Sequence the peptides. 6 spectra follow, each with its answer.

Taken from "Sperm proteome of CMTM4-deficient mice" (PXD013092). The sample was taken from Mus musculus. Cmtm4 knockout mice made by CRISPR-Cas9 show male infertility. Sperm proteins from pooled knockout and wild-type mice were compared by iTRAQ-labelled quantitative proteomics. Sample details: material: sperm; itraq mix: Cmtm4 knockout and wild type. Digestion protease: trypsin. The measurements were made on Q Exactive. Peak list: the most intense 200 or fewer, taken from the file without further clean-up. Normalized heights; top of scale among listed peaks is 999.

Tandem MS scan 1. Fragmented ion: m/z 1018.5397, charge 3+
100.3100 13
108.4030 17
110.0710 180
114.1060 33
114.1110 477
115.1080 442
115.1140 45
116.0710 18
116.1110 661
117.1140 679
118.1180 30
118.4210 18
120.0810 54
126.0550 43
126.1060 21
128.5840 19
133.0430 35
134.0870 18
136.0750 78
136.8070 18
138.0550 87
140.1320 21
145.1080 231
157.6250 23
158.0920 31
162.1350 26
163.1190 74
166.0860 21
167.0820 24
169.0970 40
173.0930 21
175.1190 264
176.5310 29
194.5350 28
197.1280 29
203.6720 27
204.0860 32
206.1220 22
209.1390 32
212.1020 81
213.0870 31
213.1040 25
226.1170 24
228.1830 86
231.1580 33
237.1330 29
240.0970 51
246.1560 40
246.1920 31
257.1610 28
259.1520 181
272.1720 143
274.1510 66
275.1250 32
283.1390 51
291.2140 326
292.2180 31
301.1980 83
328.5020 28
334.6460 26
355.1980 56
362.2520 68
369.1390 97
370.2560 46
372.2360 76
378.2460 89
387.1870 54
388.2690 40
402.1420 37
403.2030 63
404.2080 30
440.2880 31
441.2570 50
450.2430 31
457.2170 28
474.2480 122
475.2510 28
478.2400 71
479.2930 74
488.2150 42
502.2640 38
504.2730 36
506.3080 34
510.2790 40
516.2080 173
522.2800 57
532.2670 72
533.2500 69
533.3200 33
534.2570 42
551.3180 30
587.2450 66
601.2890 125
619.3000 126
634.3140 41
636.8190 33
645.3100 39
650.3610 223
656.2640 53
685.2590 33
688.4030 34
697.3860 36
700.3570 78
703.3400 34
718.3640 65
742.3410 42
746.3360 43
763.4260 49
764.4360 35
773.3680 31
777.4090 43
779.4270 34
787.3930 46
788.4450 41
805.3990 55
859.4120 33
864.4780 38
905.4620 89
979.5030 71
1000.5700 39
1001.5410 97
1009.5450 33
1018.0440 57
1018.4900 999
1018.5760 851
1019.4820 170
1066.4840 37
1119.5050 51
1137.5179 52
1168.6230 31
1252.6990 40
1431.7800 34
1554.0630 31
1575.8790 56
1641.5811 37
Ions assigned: 114.11 [tag reporter] | 114.11 [tag reporter] | 115.11 [tag reporter] | 115.11 [tag reporter] | 116.11 [tag reporter] | 117.11 [tag reporter] | 118.12 [tag reporter 13C] | 133.04 [immonium C(cam)] | 145.11 [intact tag] | 231.16 [a1+] | 259.15 [b1+] | 291.21 [y1+] | 292.22 [y1+ 13C] | 362.25 [y2+] | 372.24 [b2+] | 504.27 [a3+] | 522.28 [y3+] | 532.27 [b3+] | 601.29 [b4-H2O+] | 619.30 [b4+] | 700.36 [b5-H2O+] | 718.36 [b5+] | 763.43 [y5+] | 764.44 [y5+ 13C] | 777.41 [a6+] | 787.39 [b6-H2O+] | 788.45 [y11++] | 805.40 [b6+] | 864.48 [y6+] | 979.50 [y7+] | 1066.48 [b8+] | 1119.51 [b9-H2O+] | 1137.52 [b9+] | 1575.88 [y11+]
Leading candidate: (+144.10)-NLC(+57.02)SVSC(+57.02)TALLNPNLK(+144.10)DTIQC(+57.02)AK(+144.10) isolated at M+1
Reliability: fairly high
Not ruled out: (+144.10)-NLC(+57.02)SVSC(+57.02)TALLN(+0.98)PNLK(+144.10)DTIQC(+57.02)AK(+144.10) - very low
The 1 Da shift has two readings: isotope or deamidation.
Theoretical neutral mass: 3051.5881 Da | Bond coverage: 15 of 22

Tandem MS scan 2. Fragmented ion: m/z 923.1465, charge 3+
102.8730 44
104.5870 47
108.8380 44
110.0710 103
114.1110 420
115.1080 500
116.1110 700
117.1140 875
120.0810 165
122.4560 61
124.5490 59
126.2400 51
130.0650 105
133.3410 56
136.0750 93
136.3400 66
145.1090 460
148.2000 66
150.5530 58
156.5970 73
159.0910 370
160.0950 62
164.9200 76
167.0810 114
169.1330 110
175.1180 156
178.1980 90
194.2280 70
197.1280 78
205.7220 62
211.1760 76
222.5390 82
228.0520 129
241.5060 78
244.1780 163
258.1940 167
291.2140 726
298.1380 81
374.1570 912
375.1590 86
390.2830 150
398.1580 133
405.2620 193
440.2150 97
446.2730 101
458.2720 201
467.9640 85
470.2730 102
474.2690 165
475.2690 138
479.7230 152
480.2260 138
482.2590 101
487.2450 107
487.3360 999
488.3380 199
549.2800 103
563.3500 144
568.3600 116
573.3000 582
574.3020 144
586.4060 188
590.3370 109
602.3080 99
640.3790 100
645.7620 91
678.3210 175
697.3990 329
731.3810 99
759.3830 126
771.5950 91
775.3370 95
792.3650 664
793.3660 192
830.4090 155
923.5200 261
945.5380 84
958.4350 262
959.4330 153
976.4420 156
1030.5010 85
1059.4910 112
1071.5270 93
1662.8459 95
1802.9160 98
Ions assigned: 114.11 [tag reporter] | 115.11 [tag reporter] | 116.11 [tag reporter] | 117.11 [tag reporter] | 120.08 [immonium F] | 145.11 [intact tag] | 159.09 [immonium W] | 160.10 [immonium W 13C] | 291.21 [y1+] | 390.28 [y2+] | 487.34 [y3+] | 488.34 [y3+ 13C] | 549.28 [b3+] | 586.41 [y4+] | 678.32 [b4+] | 775.34 [b5-NH3+] | 792.37 [b5+] | 793.37 [b5+ 13C] | 958.44 [b7-H2O+] | 959.43 [b7-H2O+ 13C] | 976.44 [b7+] | 1071.53 [b8-H2O+]
Leading candidate: (+144.10)-QFEENPSIISDLTGTSMWVPVK(+144.10) isolated at M+1
Reliability: fairly high
Theoretical neutral mass: 2765.4190 Da | Bond coverage: 8 of 21

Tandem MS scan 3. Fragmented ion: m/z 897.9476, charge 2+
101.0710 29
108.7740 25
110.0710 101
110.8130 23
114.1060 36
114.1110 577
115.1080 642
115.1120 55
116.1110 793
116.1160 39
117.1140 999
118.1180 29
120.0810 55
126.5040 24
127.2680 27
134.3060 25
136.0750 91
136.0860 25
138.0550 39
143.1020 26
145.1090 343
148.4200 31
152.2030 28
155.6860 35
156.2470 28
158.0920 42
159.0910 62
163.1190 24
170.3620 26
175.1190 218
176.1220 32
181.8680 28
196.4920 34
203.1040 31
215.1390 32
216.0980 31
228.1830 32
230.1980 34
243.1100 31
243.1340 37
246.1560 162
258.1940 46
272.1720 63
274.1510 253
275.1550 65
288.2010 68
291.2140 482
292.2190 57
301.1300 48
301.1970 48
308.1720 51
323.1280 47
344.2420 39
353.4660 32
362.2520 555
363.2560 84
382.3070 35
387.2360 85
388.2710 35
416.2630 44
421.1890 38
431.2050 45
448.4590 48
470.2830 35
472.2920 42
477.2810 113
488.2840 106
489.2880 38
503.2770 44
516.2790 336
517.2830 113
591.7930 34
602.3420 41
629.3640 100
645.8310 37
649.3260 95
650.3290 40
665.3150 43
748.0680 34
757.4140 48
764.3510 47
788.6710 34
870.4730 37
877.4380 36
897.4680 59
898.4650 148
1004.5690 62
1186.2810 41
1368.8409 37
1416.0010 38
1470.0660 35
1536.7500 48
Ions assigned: 101.07 [immonium Q] | 114.11 [tag reporter] | 114.11 [tag reporter] | 115.11 [tag reporter] | 115.11 [tag reporter] | 116.11 [tag reporter] | 116.12 [tag reporter] | 117.11 [tag reporter] | 118.12 [tag reporter 13C] | 145.11 [intact tag] | 215.14 [int. LE-CO] | 243.13 [int. LE] | 246.16 [a1+] | 274.15 [b1+] | 275.16 [b1+ 13C] | 291.21 [y1+] | 292.22 [y1+ 13C] | 344.24 [y2-H2O+] | 362.25 [y2+] | 363.26 [y2+ 13C] | 387.24 [b2+] | 477.28 [y3+] | 488.28 [a3+] | 489.29 [a3+ 13C] | 516.28 [b3+] | 517.28 [b3+ 13C] | 629.36 [b4+] | 649.33 [y5+] | 650.33 [y5+ 13C] | 757.41 [b5+] | 764.35 [y6+] | 877.44 [y7+]
Leading candidate: (+144.10)-ELELQC(+57.02)LDGDDAK(+144.10) isolated at M+1
Reliability: high
Theoretical neutral mass: 1792.8757 Da | Bond coverage: 11 of 12

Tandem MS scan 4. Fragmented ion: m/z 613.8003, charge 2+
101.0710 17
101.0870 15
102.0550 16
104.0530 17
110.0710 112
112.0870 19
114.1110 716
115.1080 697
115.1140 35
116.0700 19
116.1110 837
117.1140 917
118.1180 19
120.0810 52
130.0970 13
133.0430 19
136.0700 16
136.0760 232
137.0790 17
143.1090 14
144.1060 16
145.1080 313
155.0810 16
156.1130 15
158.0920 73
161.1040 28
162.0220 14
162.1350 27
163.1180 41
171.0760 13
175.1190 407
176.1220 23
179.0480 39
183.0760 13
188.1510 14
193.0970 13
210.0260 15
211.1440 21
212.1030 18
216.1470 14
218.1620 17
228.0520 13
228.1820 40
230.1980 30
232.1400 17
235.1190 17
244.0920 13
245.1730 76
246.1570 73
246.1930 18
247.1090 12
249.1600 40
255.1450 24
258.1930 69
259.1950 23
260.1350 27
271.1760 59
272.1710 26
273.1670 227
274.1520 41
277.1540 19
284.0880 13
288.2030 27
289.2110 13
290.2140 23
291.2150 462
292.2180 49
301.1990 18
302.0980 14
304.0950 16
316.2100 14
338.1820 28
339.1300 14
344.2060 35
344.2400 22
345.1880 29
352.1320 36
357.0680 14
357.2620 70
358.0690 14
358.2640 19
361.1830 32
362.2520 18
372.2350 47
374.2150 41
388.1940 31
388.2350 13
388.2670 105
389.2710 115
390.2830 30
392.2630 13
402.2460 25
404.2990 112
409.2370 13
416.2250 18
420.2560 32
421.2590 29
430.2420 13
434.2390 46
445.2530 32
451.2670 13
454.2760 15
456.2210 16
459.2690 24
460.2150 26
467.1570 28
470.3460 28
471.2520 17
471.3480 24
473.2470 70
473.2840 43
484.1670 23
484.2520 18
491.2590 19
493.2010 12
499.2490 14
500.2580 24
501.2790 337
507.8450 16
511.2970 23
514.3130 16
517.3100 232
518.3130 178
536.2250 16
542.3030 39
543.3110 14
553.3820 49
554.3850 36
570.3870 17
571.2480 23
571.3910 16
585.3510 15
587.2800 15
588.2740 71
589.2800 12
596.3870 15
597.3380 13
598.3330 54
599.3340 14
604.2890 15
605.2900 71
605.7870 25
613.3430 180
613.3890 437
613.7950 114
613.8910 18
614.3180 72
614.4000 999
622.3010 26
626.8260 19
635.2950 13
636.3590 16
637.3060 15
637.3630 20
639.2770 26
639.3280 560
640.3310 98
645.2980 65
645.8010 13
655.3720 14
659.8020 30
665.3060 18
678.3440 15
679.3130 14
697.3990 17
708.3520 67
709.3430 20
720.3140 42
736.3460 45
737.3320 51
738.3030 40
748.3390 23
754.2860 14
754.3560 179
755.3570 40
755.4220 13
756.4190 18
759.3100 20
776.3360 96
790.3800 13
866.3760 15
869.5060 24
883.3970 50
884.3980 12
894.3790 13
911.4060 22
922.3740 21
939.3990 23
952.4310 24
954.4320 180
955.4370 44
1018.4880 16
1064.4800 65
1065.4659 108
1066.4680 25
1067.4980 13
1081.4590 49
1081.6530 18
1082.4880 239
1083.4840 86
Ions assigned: 101.07 [immonium Q] | 102.06 [immonium E] | 104.05 [immonium M] | 112.09 [immonium R-NH3] | 114.11 [tag reporter] | 115.11 [tag reporter] | 115.11 [tag reporter] | 116.11 [tag reporter] | 117.11 [tag reporter] | 118.12 [tag reporter 13C] | 136.08 [immonium Y] | 137.08 [immonium Y 13C] | 145.11 [intact tag] | 158.09 [y1-NH3+] | 175.12 [y1+] | 176.12 [y1+ 13C] | 245.17 [a1+] | 271.18 [y2-NH3+] | 273.17 [b1+] | 284.09 [int. EN(+0.98)G-H2O] | 288.20 [y2+] | 302.10 [int. EN(+0.98)G] | 304.10 [int. N(+0.98)GM] | 316.21 [a2+] | 344.21 [b2+] | 352.13 [int. GMY] | 434.24 [y3-NH3+] | 445.25 [a3+] | 451.27 [y3+] | 456.22 [b3-NH3+] | 467.16 [int. N(+0.98)GMY] | 473.25 [b3+] | 571.25 [b4-NH3+] | 588.27 [b4+] | 589.28 [b4+ 13C] | 605.29 [prec-NH3++] | 605.79 [prec-NH3++ 13C] | 622.30 [y5-NH3+] | 639.33 [y5+] | 640.33 [y5+ 13C] | 645.30 [b5+] | 737.33 [y6-NH3+] | 748.34 [a6+] | 754.36 [y6+] | 755.36 [y6+ 13C] | 759.31 [b6-NH3+] | 776.34 [b6+] | 866.38 [y7-NH3+] | 883.40 [y7+] | 884.40 [y7+ 13C] | 911.41 [a7+] | 922.37 [b7-NH3+] | 939.40 [b7+] | 954.43 [y8+] | 955.44 [y8+ 13C]
Leading candidate: (+144.10)-QAEN(+0.98)GMYIR
Reliability: high
Theoretical neutral mass: 1225.5883 Da | Bond coverage: 8 of 8

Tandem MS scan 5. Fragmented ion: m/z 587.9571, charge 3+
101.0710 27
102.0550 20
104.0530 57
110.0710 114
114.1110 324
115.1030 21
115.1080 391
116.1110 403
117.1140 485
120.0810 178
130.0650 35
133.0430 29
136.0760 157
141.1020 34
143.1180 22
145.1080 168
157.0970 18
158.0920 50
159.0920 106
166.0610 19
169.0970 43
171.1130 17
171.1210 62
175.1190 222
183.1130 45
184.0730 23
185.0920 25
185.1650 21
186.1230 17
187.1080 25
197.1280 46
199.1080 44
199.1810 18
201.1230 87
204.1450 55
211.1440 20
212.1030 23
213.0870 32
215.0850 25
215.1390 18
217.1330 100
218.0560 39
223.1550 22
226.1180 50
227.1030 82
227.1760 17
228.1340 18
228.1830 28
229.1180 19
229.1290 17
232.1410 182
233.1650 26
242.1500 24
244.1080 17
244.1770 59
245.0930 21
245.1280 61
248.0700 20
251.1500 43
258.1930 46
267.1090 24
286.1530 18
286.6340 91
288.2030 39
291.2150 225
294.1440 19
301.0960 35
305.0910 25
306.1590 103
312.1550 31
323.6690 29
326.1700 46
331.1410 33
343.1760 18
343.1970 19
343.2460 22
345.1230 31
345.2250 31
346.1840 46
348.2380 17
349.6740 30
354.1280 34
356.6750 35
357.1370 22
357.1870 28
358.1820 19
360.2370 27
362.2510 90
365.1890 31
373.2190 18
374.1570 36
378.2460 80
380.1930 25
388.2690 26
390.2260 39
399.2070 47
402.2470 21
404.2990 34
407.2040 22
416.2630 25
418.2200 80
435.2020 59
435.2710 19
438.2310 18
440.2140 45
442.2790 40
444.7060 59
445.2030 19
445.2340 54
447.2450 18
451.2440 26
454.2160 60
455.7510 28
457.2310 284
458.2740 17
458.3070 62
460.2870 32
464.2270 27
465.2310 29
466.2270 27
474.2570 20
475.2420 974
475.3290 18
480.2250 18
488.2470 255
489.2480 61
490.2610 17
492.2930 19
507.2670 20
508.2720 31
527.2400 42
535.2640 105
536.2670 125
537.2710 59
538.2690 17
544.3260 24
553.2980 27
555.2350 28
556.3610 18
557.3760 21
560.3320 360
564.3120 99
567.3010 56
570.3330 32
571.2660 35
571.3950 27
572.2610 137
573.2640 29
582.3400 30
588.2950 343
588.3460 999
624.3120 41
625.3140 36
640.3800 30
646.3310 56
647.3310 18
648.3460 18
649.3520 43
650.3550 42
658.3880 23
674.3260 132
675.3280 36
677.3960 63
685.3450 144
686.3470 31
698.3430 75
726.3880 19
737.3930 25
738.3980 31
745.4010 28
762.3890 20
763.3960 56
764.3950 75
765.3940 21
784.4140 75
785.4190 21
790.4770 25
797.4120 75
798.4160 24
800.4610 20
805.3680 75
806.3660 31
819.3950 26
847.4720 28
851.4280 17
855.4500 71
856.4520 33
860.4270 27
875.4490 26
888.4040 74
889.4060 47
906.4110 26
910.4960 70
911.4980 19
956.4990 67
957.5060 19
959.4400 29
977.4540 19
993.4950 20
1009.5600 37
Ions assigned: 102.06 [immonium E] | 104.05 [immonium M] | 110.07 [immonium H] | 114.11 [tag reporter] | 115.10 [tag reporter] | 115.11 [tag reporter] | 116.11 [tag reporter] | 117.11 [tag reporter] | 145.11 [intact tag] | 158.09 [y1-NH3+] | 159.09 [immonium W] | 175.12 [y1+] | 244.18 [b1+] | 286.63 [y4++] | 306.16 [y2+] | 343.18 [y5++] | 345.23 [a2+] | 373.22 [b2+] | 380.19 [int. LHE] | 435.20 [y3+] | 488.25 [b3+] | 489.25 [b3+ 13C] | 535.26 [y9-H2O++] | 555.24 [y4-NH3+] | 572.26 [y4+] | 573.26 [y4+ 13C] | 646.33 [a4+] | 647.33 [a4+ 13C] | 674.33 [b4+] | 675.33 [b4+ 13C] | 685.35 [y5+] | 686.35 [y5+ 13C] | 784.41 [y6+] | 785.42 [y6+ 13C] | 805.37 [b5+] | 806.37 [b5+ 13C] | 855.45 [y7+] | 856.45 [y7+ 13C] | 888.40 [b6-H2O+] | 889.41 [b6-H2O+ 13C] | 906.41 [b6+] | 956.50 [y8+] | 957.51 [y8+ 13C] | 959.44 [b7-H2O+] | 977.45 [b7+]
Leading candidate: (+144.10)-VEDWMTAVLHEMR isolated at M+1
Reliability: high
Theoretical neutral mass: 1759.8507 Da | Bond coverage: 12 of 12

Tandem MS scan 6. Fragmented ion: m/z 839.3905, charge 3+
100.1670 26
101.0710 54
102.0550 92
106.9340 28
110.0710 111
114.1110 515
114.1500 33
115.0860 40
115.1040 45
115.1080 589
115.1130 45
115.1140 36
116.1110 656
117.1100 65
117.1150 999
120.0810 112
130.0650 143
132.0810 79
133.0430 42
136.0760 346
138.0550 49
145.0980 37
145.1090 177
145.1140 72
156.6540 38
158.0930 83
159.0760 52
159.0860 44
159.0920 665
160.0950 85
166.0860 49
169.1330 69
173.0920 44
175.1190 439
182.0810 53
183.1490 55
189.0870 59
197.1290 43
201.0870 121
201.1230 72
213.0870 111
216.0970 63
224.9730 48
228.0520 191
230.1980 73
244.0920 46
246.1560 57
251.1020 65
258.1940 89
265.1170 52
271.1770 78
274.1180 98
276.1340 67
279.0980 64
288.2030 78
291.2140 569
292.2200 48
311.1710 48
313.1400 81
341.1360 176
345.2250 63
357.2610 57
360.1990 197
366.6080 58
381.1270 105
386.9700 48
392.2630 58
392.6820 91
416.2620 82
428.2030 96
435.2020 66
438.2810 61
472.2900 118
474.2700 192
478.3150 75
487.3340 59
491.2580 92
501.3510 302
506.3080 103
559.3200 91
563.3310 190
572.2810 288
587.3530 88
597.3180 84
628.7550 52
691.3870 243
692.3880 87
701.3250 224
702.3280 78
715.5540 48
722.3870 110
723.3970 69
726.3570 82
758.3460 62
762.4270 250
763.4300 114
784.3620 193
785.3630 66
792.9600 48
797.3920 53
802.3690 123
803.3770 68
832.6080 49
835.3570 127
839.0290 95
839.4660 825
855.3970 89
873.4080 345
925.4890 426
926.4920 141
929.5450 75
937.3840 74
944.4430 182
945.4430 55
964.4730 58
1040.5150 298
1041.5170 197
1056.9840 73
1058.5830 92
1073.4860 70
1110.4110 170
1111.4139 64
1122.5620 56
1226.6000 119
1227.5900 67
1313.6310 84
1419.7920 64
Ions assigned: 101.07 [immonium Q] | 102.06 [immonium E] | 114.11 [tag reporter] | 115.10 [tag reporter] | 115.11 [tag reporter] | 115.11 [tag reporter] | 115.11 [tag reporter] | 116.11 [tag reporter] | 117.11 [tag reporter] | 117.12 [tag reporter] | 120.08 [immonium F] | 136.08 [immonium Y] | 145.10 [int. TA-CO] | 145.11 [intact tag] | 158.09 [y1-NH3+] | 159.09 [immonium W] | 160.10 [immonium W 13C] | 173.09 [int. TA] | 175.12 [y1+] | 201.09 [int. AE] | 213.09 [int. PD] | 246.16 [b1+] | 251.10 [int. DY-CO] | 271.18 [y2-NH3+] | 274.12 [int. SW] | 276.13 [int. QF] | 279.10 [int. DY] | 288.20 [y2+] | 360.20 [b2+] | 416.26 [y3+] | 563.33 [y4+] | 572.28 [b4+] | 691.39 [y5+] | 692.39 [y5+ 13C] | 701.33 [b5+] | 702.33 [b5+ 13C] | 762.43 [y6+] | 763.43 [y6+ 13C] | 784.36 [b6-H2O+] | 785.36 [b6-H2O+ 13C] | 802.37 [b6+] | 803.38 [b6+ 13C] | 855.40 [b7-H2O+] | 873.41 [b7+] | 925.49 [y7+] | 926.49 [y7+ 13C] | 944.44 [b8+] | 945.44 [b8+ 13C] | 1040.52 [y8+] | 1041.52 [y8+ 13C] | 1073.49 [b9+] | 1226.60 [y9+] | 1313.63 [y10+]
Leading candidate: (+144.10)-TNPDETAAEESWDYAQFQLR isolated at M+1
Reliability: high
Theoretical neutral mass: 2514.1421 Da | Bond coverage: 18 of 19